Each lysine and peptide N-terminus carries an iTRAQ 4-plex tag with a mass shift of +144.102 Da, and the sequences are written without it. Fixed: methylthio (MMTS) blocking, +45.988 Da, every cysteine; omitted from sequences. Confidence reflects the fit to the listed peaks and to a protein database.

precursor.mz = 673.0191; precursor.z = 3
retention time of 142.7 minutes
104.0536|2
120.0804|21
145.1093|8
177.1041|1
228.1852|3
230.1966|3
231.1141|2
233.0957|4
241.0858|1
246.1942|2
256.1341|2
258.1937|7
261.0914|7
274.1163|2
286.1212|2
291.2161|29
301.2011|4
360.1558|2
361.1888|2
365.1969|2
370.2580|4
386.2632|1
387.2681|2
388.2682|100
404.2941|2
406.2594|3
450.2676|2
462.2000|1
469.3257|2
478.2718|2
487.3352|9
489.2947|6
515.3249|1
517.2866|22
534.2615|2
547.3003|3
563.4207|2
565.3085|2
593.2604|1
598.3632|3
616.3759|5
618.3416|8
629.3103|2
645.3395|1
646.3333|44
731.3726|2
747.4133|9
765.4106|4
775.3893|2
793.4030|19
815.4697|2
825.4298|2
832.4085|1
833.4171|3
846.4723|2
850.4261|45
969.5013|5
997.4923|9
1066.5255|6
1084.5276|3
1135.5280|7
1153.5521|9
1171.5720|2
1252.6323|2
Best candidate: LMQEFGFSSVMEVPK (confidence 0.99)
Intensity explained: 86%; Backbone bonds with an ion: 13 of 14; Protein match: Large ribosomal subunit protein uL5 (rplE, A0A2W1K7E4); Position in protein: 17-31; Protein's organism: Acidithiobacillus ferrooxidans; Neutral mass: 2016.035 Da
Ion assignments:
| m/z | ion |
|---|---|
| 291.22 | y_1 |
| 388.27 | y_2 |
| 487.34 | y_3 |
| 616.38 | y_4 |
| 747.41 | y_5 |
| 258.19 | b_1 |
| 517.29 | b_3 |
| 646.33 | b_4 |
| 793.40 | b_5 |
| 850.43 | b_6 |
| 997.49 | b_7 |
| 1084.53 | b_8 |
| 1171.57 | b_9 |
| 370.26 | y_2-H2O |
| 469.33 | y_3-H2O |
| 598.36 | y_4-H2O |
| 629.31 | b_4-NH3 |
| 775.39 | b_5-H2O |
| 832.41 | b_6-H2O |
| 1066.53 | b_8-H2O |
| 1153.55 | b_9-H2O |
| 1252.63 | b_10-H2O |
| 230.20 | a_1 |
| 489.29 | a_3 |
| 618.34 | a_4 |
| 765.41 | a_5 |
| 969.50 | a_7 |
| 231.11 | internal VM |
| 233.10 | internal ME-CO |
| 261.09 | internal ME |
| 360.16 | internal VME |
| 462.20 | internal QEFG |
| 104.05 | M immonium |
| 120.08 | F immonium |
| 145.11 | cleaved tag |

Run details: Sample: Acidithiobacillus ferrooxidans ATCC 53993. Sample conditions: strain: ATCC 53993; material: cells; itraq mix: control (114), adapted to 100 mM CdSO4 (115), 60 min shock in 75 mM CdSO4 (116). Digestion: trypsin. MS used: TripleTOF 5600.